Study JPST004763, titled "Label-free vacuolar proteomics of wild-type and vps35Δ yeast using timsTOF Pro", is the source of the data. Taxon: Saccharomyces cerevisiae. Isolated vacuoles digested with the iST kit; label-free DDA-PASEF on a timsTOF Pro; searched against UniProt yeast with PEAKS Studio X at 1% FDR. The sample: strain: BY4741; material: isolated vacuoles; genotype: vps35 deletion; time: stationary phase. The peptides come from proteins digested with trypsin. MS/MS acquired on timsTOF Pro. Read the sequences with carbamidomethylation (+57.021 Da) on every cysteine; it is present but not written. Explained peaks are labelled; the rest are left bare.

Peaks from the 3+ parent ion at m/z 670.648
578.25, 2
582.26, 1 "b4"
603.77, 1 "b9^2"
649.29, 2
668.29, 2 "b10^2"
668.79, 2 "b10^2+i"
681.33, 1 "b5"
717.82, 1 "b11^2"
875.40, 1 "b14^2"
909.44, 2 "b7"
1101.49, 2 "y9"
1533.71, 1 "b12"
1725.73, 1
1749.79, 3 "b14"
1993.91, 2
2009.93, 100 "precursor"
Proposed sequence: FRYDVIDHCEVVTDNK [0.90]
Source protein: Phosphatidylinositol 3-kinase VPS34 (VPS34, P22543) | Taxon: Saccharomyces cerevisiae | Stretches of unproven order: F1-D4, I6-D7, H8-C9, T13-D14, N15-K16